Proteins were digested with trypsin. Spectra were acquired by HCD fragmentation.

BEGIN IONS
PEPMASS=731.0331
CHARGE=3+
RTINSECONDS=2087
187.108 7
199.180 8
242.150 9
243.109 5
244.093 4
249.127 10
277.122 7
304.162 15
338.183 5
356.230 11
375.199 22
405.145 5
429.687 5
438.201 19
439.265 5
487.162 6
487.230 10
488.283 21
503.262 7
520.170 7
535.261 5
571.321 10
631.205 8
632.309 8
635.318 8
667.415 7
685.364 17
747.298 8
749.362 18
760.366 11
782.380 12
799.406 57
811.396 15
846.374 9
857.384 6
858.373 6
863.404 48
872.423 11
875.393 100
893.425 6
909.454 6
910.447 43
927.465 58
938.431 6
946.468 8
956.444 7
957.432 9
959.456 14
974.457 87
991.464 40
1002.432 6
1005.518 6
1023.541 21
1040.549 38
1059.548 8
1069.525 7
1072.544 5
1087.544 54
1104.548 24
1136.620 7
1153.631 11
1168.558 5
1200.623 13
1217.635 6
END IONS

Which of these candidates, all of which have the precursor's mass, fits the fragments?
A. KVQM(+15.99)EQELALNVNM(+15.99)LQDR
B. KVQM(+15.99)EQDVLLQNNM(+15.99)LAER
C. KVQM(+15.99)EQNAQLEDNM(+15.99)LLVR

Option: B; peptide: KVQM(+15.99)EQDVLLQNNM(+15.99)LAER. How many b and y ions match? 4 for A, 18 for B and 7 for C.

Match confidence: secure
Identified fragments:
* 875.393 = b7
* 974.457 = b8
* 927.465 = y8-CH4SO
* 799.406 = y7-CH4SO
* 1087.544 = b9
* 863.404 = y7
* 991.464 = y8
* 1040.549 = y9-CH4SO
* 1104.548 = y9
* 375.199 = y3
* 488.283 = y4
* 1023.541 = b9-CH4SO
* 438.201 = b7++
* 749.362 = y6
* 685.364 = y6-CH4SO
* 304.162 = y2
* 811.396 = b7-CH4SO
* 1200.623 = b10
* 1153.631 = y10-CH4SO
* 760.366 = b6
* 356.230 = b3
* 487.230 = y8-H2O++
* 571.321 = y5-CH4SO
* 846.374 = y7-NH3
* 242.150 = int(LQ)
* 957.432 = b8-NH3
* 635.318 = y5
* 632.309 = b5
* 1059.548 = a9
* 946.468 = a8
* 956.444 = b8-H2O
* 503.262 = b4
* 520.170 = int(M(+15.99)EQD)
* 857.384 = b7-H2O
* 1217.635 = y10
* 858.373 = b7-NH3
* 405.145 = int(QM(+15.99)E)
* 429.687 = b7-NH3++
* 439.265 = b4-CH4SO
* 243.109 = int(QN)
* 244.093 = int(QD)